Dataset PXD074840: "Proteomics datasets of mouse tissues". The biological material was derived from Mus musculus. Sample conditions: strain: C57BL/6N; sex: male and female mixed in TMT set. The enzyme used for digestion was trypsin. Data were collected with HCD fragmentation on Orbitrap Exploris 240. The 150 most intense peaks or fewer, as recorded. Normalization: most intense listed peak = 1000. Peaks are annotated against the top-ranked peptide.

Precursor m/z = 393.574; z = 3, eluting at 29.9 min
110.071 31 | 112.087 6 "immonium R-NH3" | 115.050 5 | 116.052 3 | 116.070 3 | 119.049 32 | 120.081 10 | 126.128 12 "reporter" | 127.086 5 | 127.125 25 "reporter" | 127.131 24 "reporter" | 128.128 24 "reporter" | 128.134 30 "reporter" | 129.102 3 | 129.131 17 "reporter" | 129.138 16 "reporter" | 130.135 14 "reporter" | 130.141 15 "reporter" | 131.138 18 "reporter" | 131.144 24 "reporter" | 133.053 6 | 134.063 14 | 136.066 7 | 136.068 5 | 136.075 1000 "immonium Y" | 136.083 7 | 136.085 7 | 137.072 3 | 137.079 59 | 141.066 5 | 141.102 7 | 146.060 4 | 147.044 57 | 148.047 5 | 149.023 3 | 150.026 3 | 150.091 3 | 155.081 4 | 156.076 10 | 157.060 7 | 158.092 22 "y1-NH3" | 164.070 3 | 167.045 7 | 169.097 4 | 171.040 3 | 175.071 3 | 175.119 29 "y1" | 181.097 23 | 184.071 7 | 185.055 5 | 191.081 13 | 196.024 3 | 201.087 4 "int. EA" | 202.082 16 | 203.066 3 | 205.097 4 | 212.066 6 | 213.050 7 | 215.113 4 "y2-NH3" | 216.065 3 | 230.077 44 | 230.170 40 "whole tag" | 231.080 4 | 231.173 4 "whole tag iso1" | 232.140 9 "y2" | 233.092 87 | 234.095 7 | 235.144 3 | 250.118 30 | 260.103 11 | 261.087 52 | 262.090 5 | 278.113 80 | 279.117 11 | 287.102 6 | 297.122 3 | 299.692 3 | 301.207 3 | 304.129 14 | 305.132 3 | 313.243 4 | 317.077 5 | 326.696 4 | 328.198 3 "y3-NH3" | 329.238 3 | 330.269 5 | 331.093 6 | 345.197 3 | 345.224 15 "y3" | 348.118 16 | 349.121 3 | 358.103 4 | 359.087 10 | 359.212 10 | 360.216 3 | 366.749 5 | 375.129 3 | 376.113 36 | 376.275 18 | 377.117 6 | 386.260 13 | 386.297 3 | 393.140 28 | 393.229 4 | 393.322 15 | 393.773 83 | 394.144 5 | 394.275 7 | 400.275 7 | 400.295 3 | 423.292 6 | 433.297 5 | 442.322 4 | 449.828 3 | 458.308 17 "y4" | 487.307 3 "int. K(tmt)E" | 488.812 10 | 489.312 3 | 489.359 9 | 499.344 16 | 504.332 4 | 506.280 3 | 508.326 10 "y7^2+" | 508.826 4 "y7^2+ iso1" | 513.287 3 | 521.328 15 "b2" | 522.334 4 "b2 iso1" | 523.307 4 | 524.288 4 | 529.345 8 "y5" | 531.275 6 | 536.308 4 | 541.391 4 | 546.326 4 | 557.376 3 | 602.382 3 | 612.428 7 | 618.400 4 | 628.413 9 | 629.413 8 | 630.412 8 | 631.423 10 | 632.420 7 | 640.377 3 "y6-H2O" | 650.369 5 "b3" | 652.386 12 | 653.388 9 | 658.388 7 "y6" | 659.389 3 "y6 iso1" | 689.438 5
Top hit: YK(tmt)EALLGR
Confidence: tentative
Not ruled out: nothing close
Neutral mass: 1177.700 Da